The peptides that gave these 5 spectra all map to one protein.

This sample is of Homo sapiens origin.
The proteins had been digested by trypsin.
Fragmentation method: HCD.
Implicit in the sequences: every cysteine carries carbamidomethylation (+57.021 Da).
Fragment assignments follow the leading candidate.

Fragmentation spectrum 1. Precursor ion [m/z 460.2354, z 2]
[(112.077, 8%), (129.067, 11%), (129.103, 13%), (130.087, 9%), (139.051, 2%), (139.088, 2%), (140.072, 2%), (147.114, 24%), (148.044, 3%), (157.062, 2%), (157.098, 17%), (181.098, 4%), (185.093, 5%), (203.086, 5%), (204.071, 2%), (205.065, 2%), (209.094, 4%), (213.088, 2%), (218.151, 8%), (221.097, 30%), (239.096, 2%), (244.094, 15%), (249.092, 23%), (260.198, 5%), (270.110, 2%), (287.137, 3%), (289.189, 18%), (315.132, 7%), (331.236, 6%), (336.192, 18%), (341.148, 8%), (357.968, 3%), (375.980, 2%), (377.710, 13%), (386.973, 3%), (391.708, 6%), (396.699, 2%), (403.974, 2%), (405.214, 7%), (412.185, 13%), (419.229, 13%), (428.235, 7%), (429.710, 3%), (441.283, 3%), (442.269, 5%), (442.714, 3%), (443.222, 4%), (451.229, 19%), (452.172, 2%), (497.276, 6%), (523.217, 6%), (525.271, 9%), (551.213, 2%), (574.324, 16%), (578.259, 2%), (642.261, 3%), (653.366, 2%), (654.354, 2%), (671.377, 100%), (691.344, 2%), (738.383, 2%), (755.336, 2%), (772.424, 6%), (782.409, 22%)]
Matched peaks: y1 at 147.114, y2 at 260.198, y3 at 331.236, y5 at 574.324, y6 at 671.377, y6^2 at 336.192, y7 at 772.424, b2 at 249.092, y1-H2O at 129.103, y1-NH3 at 130.087, y4-H2O at 441.283, y4-NH3 at 442.269, y6-H2O at 653.366, y6-NH3 at 654.354, y7-H2O^2 at 377.710, b2-CH4SO at 185.093, b6-H2O at 642.261, a2 at 221.097, p-CH4SO^2 at 428.235, p-H2O^2 at 451.229, int PD at 213.088, int DQ at 244.094, int DQA at 315.132, int PDQ at 341.148, int PDQA at 412.185, int PDQAL at 525.271
Proposed sequence: M[Oxidation]TPDQALK
Match probability: 99%
Other candidates: none close

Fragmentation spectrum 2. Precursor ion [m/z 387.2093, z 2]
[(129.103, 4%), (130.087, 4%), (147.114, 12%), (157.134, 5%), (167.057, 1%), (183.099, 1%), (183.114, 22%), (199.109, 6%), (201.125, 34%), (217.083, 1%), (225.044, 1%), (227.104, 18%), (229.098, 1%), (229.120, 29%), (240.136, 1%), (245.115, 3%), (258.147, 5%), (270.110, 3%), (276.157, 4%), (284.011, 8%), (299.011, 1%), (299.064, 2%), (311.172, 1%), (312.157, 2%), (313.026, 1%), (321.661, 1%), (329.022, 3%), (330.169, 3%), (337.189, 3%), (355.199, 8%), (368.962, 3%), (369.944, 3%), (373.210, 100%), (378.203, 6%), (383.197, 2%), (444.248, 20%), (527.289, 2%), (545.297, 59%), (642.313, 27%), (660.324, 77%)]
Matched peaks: y1 at 147.114, y2 at 276.157, y3 at 373.210, y4 at 444.248, y5 at 545.297, y6 at 660.324, b2 at 229.120, b3 at 330.169, y1-H2O at 129.103, y1-NH3 at 130.087, y2-H2O at 258.147, y3-H2O at 355.199, y5-H2O at 527.289, y6-H2O at 642.313, y6-H2O^2 at 321.661, b3-H2O at 312.157, b4-H2O at 383.197, a2 at 201.125, p-H2O^2 at 378.203, int PE-CO at 199.109, int DT at 217.083, int PE at 227.104
Proposed sequence: LDTAPEK
Match probability: 99%
Other candidates: none close

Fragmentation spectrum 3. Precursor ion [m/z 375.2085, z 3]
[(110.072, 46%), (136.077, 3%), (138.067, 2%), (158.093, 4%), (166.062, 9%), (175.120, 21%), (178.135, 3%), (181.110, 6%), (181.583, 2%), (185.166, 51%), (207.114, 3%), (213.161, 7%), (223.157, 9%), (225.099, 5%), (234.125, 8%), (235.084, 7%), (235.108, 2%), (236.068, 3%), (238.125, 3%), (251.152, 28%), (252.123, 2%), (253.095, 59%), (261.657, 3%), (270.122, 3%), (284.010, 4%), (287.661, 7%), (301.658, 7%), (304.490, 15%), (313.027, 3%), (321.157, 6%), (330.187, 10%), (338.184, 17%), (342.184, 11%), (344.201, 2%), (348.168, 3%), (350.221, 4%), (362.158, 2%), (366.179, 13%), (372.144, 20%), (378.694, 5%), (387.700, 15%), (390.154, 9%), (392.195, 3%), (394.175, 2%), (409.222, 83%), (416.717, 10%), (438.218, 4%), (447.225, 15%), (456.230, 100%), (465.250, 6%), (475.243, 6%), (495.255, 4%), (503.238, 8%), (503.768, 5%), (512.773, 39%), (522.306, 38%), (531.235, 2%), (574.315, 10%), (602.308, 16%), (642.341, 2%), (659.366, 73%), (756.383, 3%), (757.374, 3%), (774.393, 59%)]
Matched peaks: y1 at 175.120, y2 at 338.184, y3 at 409.222, y4 at 522.306, y4^2 at 261.657, y5 at 659.366, y5^2 at 330.187, y6 at 774.393, y6^2 at 387.700, y7^2 at 456.230, y7^3 at 304.490, y8^2 at 512.773, y8^3 at 342.184, b2 at 213.161, b3 at 350.221, b4 at 465.250, b5 at 602.308, b5^2 at 301.658, y1-NH3 at 158.093, y2-NH3 at 321.157, y3-NH3 at 392.195, y5-NH3 at 642.341, y6-H2O at 756.383, y6-NH3 at 757.374, y6-H2O^2 at 378.694, y7-H2O^2 at 447.225, y8-H2O^2 at 503.768, a2 at 185.166, a5 at 574.315, int AY-CO at 207.114, int LH-CO at 223.157, int HD-CO at 225.099, int AY at 235.108, int LH at 251.152, int HD at 253.095, int LHD at 366.179, int HDH at 390.154, int LHDH at 503.238, Imm-H at 110.072, Imm-Y at 136.077
Proposed sequence: VLHDHIAYR
Match probability: 99%
Other candidates: none close

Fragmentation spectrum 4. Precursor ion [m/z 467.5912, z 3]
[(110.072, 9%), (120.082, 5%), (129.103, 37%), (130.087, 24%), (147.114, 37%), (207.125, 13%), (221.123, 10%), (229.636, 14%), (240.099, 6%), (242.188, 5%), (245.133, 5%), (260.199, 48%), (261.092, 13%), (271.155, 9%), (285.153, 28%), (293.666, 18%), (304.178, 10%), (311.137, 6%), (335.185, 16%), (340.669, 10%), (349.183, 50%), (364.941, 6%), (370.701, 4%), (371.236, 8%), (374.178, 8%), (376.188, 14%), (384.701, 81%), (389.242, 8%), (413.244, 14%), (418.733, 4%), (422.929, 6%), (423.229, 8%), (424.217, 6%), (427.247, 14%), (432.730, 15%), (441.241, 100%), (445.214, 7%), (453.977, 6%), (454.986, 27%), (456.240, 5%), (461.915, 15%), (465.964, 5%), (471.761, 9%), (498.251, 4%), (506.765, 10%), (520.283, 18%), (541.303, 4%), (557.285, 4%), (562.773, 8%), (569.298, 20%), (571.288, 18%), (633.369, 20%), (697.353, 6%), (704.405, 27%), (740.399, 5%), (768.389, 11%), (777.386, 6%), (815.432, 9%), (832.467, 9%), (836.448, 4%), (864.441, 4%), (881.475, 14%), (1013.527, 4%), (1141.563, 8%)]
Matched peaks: y1 at 147.114, y2 at 260.199, y3 at 389.242, y4 at 520.283, y5 at 633.369, y6 at 704.405, y7 at 832.467, b2 at 304.178, b3 at 441.241, b3^2 at 221.123, b4 at 569.298, b4^2 at 285.153, b5 at 697.353, b5^2 at 349.183, b6 at 768.389, b6^2 at 384.701, b7 at 881.475, b8^2 at 506.765, b9 at 1141.563, b9^2 at 571.288, y1-H2O at 129.103, y1-NH3 at 130.087, y2-H2O at 242.188, y7-NH3 at 815.432, y8-H2O^2 at 471.761, b3-H2O at 423.229, b5-NH3^2 at 340.669, b6-NH3^2 at 376.188, b7-NH3^2 at 432.730, b8-NH3^2 at 498.251, b9-NH3^2 at 562.773, a3 at 413.244, a4 at 541.303, a6 at 740.399, p-NH3^3 at 461.915, int LM at 245.133, int ME at 261.092, int LME at 374.178, int ALME at 445.214, Imm-H at 110.072, Imm-F at 120.082
Proposed sequence: RFHQQALMELK
Match probability: 99%
Other candidates: none close

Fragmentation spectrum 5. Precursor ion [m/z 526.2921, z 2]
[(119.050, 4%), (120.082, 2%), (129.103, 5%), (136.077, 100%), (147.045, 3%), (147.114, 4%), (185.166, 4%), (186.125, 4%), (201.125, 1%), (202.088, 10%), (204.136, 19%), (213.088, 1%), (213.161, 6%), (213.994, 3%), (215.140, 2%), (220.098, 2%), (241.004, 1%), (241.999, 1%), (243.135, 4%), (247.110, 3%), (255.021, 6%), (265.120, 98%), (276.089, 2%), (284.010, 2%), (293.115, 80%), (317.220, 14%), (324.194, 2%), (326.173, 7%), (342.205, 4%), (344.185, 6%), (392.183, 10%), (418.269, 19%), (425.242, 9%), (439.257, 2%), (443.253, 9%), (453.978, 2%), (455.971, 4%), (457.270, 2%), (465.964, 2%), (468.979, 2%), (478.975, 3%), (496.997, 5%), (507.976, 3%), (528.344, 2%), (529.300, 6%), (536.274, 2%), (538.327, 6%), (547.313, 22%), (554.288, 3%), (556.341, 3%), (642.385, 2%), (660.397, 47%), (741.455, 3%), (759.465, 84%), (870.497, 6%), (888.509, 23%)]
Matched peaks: y1 at 147.114, y2 at 204.136, y3 at 317.220, y4 at 418.269, y5 at 547.313, y6 at 660.397, y7 at 759.465, y8 at 888.509, b2 at 293.115, b3 at 392.183, y1-H2O at 129.103, y2-H2O at 186.125, y4-NH3^2 at 201.125, y5-H2O at 529.300, y6-H2O at 642.385, y7-H2O at 741.455, y8-H2O at 870.497, a2 at 265.120, int VL-CO at 185.166, int VL at 213.161, int TI at 215.140, int LE at 243.135, int EVL-H2O at 324.194, int LET-H2O at 326.173, int EVL at 342.205, int LET at 344.185, int VLET at 443.253, int LETI at 457.270, Imm-Y at 136.077
Proposed sequence: YEVLETIGK
Match probability: 99%
Other candidates: none close

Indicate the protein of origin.
Dual specificity tyrosine-phosphorylation-regulated kinase 4 (DYRK4, Q9NR20).

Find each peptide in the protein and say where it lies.
LDTAPEK (73-79), VLHDHIAYR (95-103), YEVLETIGK (104-112), RFHQQALMELK (140-150), MTPDQALK (389-396).

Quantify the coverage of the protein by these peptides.
That is 44 of 520 residues, so 8%.